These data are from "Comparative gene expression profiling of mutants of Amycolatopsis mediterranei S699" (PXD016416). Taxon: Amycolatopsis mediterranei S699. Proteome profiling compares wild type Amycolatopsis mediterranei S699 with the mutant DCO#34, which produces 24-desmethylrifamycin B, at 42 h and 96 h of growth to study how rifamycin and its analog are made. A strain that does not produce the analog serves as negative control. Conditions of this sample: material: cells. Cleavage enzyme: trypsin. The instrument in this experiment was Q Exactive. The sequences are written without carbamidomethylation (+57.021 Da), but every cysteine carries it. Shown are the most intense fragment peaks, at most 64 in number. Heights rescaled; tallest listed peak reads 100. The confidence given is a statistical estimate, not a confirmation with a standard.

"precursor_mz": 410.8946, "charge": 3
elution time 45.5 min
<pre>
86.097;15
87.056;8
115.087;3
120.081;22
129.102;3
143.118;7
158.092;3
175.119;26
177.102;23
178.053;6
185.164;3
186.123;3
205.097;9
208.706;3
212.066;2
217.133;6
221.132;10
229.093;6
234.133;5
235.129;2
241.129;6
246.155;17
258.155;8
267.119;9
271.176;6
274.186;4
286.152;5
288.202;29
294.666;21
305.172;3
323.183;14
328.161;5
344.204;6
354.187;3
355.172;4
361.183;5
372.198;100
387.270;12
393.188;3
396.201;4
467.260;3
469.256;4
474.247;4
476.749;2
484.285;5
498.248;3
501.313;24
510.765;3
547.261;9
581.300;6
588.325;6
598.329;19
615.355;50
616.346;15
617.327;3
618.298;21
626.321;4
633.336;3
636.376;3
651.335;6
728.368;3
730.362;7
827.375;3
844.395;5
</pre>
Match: TRNPFNNVIR 0.99
PTMs: none
Elemental formula: C53H87N19O15
Error: -0.8 ppm
Intensity explained: 59%
Cleavages seen: 8 of 9
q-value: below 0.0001
Protein match: Chaperone protein DnaK (dnaK, A0A9R0P7W7)
Protein positions: 289-298
Observed mass: 1229.662 Da
Order taken from the database: T1-R2
Marked peaks: 175.119 [y1 +R] | 288.202 [y2 +I] | 387.270 [y3 +V] | 501.313 [y4 +N] | 615.355 [y5 +N] | 258.155 [b2 +TR] | 372.198 [b3 +N] | 469.256 [b4 +P] | 235.129 [b4++] | 730.362 [b6 +FN] | 158.092 [y1-NH3] | 271.176 [y2-NH3] | 484.285 [y4-NH3] | 598.329 [y5-NH3] | 241.129 [b2-NH3] | 354.187 [b3-H2O] | 355.172 [b3-NH3] | 827.375 [b7-NH3] | 344.204 [a3] | 229.093 [int. NN] | 328.161 [int. NNV] | 86.097 [imm. L/I] | 87.056 [imm. N] | 120.081 [imm. F]